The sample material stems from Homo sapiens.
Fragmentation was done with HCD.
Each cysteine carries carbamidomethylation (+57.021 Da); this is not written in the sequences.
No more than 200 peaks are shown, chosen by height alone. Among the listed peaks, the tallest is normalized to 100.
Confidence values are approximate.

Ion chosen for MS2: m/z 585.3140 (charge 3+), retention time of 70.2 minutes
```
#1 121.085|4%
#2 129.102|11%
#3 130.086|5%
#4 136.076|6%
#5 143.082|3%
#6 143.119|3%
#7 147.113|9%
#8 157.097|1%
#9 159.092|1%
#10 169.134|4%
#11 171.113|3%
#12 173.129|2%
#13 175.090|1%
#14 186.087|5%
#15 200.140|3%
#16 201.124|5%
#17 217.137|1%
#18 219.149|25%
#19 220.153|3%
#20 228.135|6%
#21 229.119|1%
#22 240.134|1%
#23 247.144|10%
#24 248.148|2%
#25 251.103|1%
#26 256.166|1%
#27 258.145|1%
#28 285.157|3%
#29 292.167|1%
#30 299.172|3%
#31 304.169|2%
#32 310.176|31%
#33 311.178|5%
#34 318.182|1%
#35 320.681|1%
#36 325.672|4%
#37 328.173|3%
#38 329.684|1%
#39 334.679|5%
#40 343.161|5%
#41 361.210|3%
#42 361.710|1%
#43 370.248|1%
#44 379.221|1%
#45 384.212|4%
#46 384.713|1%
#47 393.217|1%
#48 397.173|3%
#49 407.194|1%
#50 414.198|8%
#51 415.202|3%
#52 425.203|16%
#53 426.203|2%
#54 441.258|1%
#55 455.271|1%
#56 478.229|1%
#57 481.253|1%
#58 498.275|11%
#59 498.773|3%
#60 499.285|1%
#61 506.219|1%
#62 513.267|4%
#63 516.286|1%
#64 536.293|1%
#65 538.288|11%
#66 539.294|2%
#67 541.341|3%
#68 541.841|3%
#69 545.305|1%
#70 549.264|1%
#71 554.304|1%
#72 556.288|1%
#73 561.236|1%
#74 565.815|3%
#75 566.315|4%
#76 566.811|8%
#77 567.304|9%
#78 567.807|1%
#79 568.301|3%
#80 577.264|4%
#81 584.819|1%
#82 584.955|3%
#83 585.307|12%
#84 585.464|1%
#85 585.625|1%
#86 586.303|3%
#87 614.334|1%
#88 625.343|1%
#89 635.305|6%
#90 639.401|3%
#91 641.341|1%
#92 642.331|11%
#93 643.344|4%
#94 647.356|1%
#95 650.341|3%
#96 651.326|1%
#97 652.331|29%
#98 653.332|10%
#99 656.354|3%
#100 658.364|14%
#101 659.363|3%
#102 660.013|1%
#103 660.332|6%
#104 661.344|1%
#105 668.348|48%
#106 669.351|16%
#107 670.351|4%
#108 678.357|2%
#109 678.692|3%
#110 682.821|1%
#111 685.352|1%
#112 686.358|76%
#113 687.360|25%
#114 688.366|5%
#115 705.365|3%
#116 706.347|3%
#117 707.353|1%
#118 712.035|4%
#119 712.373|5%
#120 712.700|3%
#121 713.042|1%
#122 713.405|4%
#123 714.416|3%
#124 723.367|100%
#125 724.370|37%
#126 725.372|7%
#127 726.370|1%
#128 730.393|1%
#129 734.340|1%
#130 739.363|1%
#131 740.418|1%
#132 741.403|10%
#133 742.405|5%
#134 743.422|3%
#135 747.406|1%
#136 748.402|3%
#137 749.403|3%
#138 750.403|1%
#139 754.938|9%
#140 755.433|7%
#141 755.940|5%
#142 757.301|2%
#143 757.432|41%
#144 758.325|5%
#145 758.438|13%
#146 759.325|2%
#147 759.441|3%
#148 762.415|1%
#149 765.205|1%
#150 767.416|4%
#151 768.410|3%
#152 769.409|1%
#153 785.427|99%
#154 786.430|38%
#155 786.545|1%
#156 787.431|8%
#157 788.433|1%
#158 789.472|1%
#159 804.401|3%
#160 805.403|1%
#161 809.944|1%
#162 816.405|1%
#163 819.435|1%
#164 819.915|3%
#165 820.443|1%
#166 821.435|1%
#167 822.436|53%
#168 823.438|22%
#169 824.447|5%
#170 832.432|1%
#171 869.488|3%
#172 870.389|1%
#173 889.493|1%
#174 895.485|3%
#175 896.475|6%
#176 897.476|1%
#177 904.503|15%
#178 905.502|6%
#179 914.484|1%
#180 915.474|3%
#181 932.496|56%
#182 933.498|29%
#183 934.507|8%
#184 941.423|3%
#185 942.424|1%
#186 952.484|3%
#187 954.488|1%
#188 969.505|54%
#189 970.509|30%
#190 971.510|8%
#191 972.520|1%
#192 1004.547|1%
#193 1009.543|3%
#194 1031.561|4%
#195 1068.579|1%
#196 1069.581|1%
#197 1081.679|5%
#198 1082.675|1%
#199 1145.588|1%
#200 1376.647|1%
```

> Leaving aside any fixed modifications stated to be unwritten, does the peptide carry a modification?
Yes. On the peptide: carbamylation on the N-terminus.

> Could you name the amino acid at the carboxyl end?
Lysine, written K.

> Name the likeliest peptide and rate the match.
[Carbamyl]-AGRLGSTVFVANLDYK
Match probability: 99%

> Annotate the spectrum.
y6 = 723.37; b8 = 785.43; b7 = 686.36; b9 = 932.50; y8 = 969.51; y7 = 822.44; b7-H2O = 668.35; a8 = 757.43; b8+i = 786.43; y6+i = 724.37; y2 = 310.18; y8+i = 970.51; y5 = 652.33; b9+i = 933.50; int VF-CO = 219.15; b7+i = 687.36; y7+i = 823.44; b7-H2O+i = 669.35; y3 = 425.20; a9 = 904.50; a7 = 658.36; a8+i = 758.44; y4 = 538.29; y1-H2O = 129.10; b5 = 498.28; y5+i = 653.33; int VF = 247.14; b6-H2O = 567.30; y1 = 147.11; b9+2i = 934.51; y8+2i = 971.51; b8+2i = 787.43; int ANLD = 414.20; y6+2i = 725.37; a9+i = 905.50; y5-NH3 = 635.31; imm(Y) = 136.08; int NL = 228.14; int NLD = 343.16; int AN = 186.09; int TV = 201.12; y7+2i = 824.45; b7+2i = 688.37; b7-H2O²⁺ = 334.68; y1-NH3 = 130.09; y2+i = 311.18; b8-H2O²⁺ = 384.21; b10 = 1031.56; b8-H2O = 767.42; b7-H2O+2i = 670.35; a7+i = 659.36; int ANL = 299.17; int VAN = 285.16; y6-NH3 = 706.35; int VF-CO+i = 220.15; int LG = 171.11; int LG-CO = 143.12; int NL-CO = 200.14; b3 = 328.17; a8+2i = 759.44; b9-NH3 = 915.47; y8-NH3 = 952.48; int ANLD+i = 415.20; y4+i = 539.29; y3+i = 426.20; int TV-CO = 173.13; int VF+i = 248.15; b8²⁺ = 393.22; b8-H2O²⁺+i = 384.71; b5-NH3 = 481.25; y6-NH3+i = 707.35; int LD = 229.12; y9+i = 1069.58; b8+3i = 788.43; y9 = 1068.58; b9-H2O = 914.48; y2-H2O = 292.17; y8+3i = 972.52; y3-H2O = 407.19; int LGS = 258.15; y15²⁺ = 820.44; int LGS-H2O = 240.13; b4 = 441.26; b10²⁺ = 516.29; y6+3i = 726.37; int FVA = 318.18

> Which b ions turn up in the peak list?
b3, b4, b5, b7, b8, b9 and b10.